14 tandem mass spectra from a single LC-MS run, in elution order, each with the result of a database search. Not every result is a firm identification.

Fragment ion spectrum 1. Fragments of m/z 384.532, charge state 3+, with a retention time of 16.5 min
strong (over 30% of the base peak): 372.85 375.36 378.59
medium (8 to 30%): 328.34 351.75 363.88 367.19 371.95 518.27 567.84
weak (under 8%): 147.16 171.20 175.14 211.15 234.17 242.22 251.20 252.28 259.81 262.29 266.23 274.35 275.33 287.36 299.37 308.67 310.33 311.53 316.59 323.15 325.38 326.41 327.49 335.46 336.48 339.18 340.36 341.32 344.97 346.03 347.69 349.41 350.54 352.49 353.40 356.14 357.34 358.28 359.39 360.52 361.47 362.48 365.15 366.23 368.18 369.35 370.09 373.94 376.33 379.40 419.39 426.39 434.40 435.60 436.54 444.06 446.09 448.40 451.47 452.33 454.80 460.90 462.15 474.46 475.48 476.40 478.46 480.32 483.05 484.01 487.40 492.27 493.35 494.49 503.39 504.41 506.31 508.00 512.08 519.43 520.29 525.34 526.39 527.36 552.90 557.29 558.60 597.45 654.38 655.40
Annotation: no ion series assigned
Suggested sequence: unassigned

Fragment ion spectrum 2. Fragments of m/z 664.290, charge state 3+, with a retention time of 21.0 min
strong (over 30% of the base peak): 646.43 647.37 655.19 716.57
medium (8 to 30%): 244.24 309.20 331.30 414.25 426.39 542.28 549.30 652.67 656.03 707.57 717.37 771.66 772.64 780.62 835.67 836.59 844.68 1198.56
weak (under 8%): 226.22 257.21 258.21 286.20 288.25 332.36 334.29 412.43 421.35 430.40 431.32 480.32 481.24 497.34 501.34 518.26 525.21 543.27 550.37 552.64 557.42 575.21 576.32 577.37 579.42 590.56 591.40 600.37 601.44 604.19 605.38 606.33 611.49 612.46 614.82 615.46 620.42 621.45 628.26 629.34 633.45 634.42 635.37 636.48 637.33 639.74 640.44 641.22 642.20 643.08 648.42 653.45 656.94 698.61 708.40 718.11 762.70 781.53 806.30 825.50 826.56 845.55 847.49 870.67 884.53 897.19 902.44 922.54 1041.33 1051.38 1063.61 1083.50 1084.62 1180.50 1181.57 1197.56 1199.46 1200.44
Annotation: no ion series assigned
Suggested sequence: not identified

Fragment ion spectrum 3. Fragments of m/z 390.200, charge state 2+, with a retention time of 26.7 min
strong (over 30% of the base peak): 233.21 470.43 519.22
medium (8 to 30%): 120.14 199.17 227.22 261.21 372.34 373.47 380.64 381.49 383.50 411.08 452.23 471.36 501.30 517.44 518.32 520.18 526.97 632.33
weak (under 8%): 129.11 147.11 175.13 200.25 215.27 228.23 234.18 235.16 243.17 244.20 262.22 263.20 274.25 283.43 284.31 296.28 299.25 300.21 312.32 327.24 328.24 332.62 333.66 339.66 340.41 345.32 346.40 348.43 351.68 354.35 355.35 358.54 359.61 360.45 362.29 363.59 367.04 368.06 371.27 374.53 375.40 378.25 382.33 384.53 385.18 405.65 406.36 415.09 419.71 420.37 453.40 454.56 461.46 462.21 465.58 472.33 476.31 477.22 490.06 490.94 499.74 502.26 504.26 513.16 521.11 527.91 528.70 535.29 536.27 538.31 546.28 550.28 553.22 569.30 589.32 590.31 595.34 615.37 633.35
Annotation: no ion series assigned
Suggested sequence: unknown

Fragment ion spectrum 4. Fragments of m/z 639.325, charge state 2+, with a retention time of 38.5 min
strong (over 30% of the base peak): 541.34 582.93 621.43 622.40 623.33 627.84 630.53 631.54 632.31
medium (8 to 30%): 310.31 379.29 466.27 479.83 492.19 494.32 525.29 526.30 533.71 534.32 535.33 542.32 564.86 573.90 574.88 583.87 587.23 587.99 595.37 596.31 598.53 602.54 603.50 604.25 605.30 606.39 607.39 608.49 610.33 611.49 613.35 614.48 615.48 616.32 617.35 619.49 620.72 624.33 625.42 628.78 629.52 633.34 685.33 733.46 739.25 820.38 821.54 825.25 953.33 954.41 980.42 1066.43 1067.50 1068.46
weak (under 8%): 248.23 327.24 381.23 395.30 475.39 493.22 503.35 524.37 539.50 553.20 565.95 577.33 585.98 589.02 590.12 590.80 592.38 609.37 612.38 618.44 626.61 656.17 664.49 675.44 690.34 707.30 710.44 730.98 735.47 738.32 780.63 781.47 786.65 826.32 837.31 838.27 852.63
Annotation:
  534.32 y10++
  582.93 y11++
  630.53 precursor-H2O++
  632.31 y6+
  633.34 y6+ iso1
  733.46 y7+
  820.38 y8+
  980.42 y9+
  1067.50 y10+
  1068.46 y10+ iso1
Suggested sequence: LPSC(+57.02)STPSSTLK, probable, 90%
Formula: C53H92N14O20S
Explained intensity: 22%
Bond coverage: 6 of 11
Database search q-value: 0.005

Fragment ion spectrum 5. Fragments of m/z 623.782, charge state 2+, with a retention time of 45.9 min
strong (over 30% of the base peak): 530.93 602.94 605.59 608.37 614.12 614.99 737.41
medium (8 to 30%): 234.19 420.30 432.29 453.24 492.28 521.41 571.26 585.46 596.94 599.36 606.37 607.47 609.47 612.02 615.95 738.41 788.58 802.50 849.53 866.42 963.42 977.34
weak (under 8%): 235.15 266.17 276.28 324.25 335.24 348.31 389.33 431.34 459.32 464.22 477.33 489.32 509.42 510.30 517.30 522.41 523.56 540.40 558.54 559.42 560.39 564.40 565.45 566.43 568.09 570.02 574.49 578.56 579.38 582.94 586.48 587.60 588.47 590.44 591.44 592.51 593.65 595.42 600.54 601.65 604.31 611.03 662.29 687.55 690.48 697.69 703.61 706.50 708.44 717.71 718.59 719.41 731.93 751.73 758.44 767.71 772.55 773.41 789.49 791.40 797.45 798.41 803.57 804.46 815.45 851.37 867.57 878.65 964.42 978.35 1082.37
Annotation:
  234.19 y2+
  266.17 b3-H2O+
  420.30 y3+
  492.28 b5-H2O+
  510.30 b5+
  521.41 y4+
  522.41 y4+ iso1
  530.93 y9++
  590.44 y5-H2O+
  608.37 y5+
  609.47 y5+ iso1
  614.99 precursor-H2O++
  708.44 b7-H2O+
  719.41 y6-H2O+
  737.41 y6+
  738.41 y6+ iso1
  866.42 y7+
  867.57 y7+ iso1
  963.42 y8+
  964.42 y8+ iso1
Suggested sequence: EGPPEESTWSK, secure, 99%
Formula: C54H79N13O21
Explained intensity: 37%
Bond coverage: 8 of 10
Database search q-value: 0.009

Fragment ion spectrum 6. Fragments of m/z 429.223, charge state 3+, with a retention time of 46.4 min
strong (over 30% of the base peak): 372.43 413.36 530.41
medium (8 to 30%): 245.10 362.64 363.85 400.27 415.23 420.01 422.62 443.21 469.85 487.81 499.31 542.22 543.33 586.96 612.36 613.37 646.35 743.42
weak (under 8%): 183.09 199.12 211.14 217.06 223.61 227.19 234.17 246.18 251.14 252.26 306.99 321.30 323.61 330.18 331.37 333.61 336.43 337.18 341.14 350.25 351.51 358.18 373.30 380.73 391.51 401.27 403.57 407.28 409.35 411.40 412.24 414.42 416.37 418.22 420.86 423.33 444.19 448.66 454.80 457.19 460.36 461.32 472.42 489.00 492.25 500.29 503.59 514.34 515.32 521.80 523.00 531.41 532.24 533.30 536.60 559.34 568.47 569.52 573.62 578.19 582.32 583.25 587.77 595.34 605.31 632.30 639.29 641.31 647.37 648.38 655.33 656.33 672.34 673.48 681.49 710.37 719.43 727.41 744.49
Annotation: no ion series assigned
Suggested sequence: no confident match

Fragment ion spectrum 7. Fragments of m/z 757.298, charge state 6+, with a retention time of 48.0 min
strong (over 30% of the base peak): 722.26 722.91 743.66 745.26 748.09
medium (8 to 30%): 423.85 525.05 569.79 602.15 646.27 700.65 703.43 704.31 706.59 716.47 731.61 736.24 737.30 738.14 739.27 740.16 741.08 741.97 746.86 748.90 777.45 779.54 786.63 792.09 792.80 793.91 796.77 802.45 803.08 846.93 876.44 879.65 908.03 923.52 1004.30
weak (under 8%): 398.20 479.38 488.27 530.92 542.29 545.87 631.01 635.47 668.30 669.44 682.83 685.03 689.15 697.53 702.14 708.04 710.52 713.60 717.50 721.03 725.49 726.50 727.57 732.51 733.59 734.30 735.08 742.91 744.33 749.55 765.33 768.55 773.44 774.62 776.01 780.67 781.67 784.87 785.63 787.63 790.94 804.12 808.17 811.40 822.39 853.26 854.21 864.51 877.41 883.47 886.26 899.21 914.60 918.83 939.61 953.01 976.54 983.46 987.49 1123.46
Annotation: no ion series assigned
Suggested sequence: no peptide assigned

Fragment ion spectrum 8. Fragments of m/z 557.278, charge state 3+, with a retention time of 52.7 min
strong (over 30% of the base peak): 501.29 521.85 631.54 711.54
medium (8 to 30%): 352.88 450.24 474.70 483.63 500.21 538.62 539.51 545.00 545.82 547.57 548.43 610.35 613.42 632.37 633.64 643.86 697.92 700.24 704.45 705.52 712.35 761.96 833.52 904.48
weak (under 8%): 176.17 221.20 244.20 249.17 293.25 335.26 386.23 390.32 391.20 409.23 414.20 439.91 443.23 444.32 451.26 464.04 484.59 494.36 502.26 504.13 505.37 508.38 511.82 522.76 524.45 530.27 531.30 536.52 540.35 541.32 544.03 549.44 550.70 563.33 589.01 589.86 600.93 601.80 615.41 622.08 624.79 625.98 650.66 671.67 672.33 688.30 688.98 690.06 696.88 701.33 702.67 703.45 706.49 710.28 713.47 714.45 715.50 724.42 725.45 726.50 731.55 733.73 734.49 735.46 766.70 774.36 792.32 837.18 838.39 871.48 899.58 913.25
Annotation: no ion series assigned
Suggested sequence: unidentified

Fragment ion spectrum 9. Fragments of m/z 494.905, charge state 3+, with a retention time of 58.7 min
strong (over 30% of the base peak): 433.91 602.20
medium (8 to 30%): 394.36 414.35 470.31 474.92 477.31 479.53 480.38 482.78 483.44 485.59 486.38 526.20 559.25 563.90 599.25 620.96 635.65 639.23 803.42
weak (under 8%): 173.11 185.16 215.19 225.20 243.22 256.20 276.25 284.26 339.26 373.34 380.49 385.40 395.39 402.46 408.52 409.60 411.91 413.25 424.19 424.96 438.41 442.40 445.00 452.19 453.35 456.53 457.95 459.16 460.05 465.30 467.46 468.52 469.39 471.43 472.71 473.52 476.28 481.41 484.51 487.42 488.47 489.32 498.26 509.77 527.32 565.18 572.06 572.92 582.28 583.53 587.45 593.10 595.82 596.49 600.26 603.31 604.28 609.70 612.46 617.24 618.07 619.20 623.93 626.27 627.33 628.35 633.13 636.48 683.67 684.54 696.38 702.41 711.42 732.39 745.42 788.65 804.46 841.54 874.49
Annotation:
  276.25 y2+
  413.25 y3+
  414.35 y10+++
  433.91 y7++
  470.31 b8-H2O++ or b4-H2O+
  479.53 b8++
  526.20 y4+
  527.32 y4+ iso1
  563.90 y9++
  599.25 b5-H2O+
  617.24 b5+
  620.96 y10++
Suggested sequence: ELNMEPDQLHTR, secure, 98%
Formula: C61H99N19O22S
Explained intensity: 25%
Bond coverage: 6 of 11
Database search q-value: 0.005

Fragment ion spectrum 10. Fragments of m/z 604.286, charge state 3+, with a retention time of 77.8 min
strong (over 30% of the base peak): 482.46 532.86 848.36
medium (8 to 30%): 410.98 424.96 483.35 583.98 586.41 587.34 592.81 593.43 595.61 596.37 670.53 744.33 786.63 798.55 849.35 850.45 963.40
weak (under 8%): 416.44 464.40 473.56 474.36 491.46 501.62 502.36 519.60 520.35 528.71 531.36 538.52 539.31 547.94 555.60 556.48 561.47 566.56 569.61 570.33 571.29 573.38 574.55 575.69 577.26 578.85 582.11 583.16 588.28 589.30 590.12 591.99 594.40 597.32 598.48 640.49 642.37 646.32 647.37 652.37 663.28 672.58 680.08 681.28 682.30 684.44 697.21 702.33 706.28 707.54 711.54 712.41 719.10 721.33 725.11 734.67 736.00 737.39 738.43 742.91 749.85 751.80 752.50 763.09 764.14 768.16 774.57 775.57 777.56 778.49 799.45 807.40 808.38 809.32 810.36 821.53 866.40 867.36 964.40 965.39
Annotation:
  482.46 y8++
  646.32 y5+
  848.36 b7+
  866.40 y7+
  867.36 y7+ iso1
  963.40 y8+
  964.40 y8+ iso1
Suggested sequence: FDNRFPAPGYDENIR, favoured, 80%

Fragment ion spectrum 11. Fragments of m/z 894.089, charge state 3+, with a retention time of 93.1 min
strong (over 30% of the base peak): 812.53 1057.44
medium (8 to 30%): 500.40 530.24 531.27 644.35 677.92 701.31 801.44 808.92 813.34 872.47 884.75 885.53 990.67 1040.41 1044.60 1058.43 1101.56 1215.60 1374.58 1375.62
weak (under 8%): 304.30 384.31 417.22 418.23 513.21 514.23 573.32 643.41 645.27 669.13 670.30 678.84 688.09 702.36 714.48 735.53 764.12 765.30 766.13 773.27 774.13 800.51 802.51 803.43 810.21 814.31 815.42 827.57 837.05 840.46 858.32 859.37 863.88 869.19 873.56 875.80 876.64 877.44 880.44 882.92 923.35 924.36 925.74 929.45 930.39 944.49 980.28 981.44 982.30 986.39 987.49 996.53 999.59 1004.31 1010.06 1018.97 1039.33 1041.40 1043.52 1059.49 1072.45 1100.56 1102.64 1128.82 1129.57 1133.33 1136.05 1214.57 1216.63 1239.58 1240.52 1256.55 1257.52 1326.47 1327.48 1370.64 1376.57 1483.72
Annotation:
  530.24 y5-NH3+
  644.35 y6+
  645.27 y6+ iso1
  677.92 y13++
  701.31 y7+
  812.53 y16++
  944.49 b9+
  990.67 b19++
  1040.41 y20++ or b10-NH3+
  1057.44 b10+
  1058.43 b10+ iso1
  1072.45 y10+
  1257.52 y12+
  1326.47 b13+
  1327.48 b13+ iso1
Suggested sequence: ALSEAETQNLPGDPANEEIGPMGPSR, secure, 98%
Formula: C111H178N32O43S
Explained intensity: 35%
Bond coverage: 7 of 25
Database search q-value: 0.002

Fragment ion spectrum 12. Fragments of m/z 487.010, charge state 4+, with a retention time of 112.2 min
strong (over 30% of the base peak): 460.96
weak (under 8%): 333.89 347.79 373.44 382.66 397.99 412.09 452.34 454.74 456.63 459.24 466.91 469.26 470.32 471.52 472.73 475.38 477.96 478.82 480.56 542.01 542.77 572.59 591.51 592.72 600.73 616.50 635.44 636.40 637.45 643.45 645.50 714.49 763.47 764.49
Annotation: no ion series assigned
Suggested sequence: no confident match

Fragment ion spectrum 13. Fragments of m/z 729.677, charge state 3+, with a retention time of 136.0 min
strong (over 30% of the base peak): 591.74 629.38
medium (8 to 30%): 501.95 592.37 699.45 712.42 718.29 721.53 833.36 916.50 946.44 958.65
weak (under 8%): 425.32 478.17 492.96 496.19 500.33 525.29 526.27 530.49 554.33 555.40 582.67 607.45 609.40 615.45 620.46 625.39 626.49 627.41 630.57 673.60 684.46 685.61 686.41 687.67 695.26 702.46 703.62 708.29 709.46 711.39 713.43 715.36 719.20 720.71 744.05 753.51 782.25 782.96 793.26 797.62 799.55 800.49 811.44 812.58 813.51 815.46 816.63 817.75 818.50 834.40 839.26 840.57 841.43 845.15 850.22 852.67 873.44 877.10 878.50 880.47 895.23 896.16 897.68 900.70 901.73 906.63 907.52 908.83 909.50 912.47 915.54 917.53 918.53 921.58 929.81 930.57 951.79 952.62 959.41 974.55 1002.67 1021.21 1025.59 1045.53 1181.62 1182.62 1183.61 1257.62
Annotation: no ion series assigned
Suggested sequence: not identified

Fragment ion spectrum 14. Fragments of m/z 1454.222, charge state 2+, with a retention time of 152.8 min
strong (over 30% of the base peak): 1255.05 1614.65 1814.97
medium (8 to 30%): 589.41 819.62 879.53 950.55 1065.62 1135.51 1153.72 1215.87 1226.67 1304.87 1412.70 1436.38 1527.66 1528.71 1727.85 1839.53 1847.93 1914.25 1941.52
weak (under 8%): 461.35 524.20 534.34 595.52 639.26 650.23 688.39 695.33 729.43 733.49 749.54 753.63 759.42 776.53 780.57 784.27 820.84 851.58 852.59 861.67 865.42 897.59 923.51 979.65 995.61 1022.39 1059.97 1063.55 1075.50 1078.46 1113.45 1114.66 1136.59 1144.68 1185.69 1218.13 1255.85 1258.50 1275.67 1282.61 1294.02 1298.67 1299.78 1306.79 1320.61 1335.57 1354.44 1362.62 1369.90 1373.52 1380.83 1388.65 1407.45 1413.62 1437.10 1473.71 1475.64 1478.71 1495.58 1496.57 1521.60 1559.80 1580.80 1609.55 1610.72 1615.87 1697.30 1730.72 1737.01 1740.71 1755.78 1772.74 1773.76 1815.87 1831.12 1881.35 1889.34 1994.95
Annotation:
  589.41 y5+
  688.39 y6+
  784.27 b9+
  819.62 y7+
  879.53 b10-H2O+
  897.59 b10+
  950.55 y8+
  1065.62 a12+
  1075.50 b12-H2O+
  1078.46 y9+
  1135.51 y10+
  1136.59 y10+ iso1
  1226.67 y23++
  1255.05 y24++
  1275.67 b14-H2O+
  1298.67 y11+
  1299.78 y11+ iso1
  1304.87 y25++
  1362.62 b15-H2O+
  1380.83 b15+
  1412.70 y12+
  1413.62 y12+ iso1
  1527.66 y13+
  1528.71 y13+ iso1
  1614.65 y14+
  1727.85 y15+
  1755.78 b18-NH3+
  1814.97 y16+
  1815.87 y16+ iso1
  1914.25 y17+
Suggested sequence: AEVVGPGSSLPVSLSDNYGQMMVGFIPR, secure, 99%
Formula: C128H203N33O40S2
Explained intensity: 54%
Bond coverage: 18 of 27
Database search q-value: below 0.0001

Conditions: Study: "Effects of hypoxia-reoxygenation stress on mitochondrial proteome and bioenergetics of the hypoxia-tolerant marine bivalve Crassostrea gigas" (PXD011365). Source organism: Magallana gigas. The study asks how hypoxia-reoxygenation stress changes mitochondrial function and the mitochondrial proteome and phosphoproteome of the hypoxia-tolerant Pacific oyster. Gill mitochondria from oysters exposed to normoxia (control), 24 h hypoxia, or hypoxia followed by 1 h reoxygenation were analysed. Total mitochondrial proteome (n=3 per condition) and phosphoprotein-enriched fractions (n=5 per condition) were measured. Sample conditions: material: gill mitochondria; extract: phosphoprotein-enriched mitochondrial proteins. The digest was prepared with trypsin. The method of fragmentation was CID. Fragments were measured at unit resolution, so match them within 0.5 m/z.